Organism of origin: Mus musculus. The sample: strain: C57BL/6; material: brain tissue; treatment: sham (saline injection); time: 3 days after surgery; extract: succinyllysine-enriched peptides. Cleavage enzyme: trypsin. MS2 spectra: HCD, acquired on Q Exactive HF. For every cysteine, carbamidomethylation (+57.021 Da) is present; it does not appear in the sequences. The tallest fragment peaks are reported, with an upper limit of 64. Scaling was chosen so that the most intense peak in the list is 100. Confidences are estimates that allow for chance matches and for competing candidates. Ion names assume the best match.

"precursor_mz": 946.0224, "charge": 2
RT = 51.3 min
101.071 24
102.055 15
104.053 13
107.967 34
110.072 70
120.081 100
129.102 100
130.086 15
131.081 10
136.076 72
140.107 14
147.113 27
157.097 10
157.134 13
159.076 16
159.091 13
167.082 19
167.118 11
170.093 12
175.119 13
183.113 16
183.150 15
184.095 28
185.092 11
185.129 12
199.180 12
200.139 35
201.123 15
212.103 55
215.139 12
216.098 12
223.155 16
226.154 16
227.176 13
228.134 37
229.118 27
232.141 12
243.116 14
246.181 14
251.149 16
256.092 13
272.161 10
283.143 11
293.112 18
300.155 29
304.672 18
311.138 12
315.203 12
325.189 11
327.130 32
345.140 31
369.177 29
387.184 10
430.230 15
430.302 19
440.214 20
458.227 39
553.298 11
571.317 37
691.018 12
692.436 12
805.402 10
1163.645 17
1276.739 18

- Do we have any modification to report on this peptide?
  Yes, namely succinylation on K11.

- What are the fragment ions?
  147.11 = y1; 246.18 = y2; 430.30 = y4; 692.44 = y6; 229.12 = b2; 300.16 = b3; 387.18 = b4; 458.23 = b5; 571.32 = b6; 129.10 = y1-18; 130.09 = y1-17; 369.18 = b4-18; 440.21 = b5-18; 553.30 = b6-18; 201.12 = a2; 272.16 = a3; 430.23 = a5; 345.14 = int. DASA; 136.08 = imm(Y)

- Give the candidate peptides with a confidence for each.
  {"LDASAILDTAK[Succinyl]YVALVK": 0.99}

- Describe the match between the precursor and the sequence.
  Theory gives m/z 946.0248; the error is then -2.5 ppm.

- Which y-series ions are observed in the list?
  y1, y2, y4 and y6.

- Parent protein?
  Leucine-rich PPR motif-containing protein, mitochondrial (Lrpprc, Q6PB66), residues 739 to 755.

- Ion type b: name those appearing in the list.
  b2, b3, b4, b5 and b6.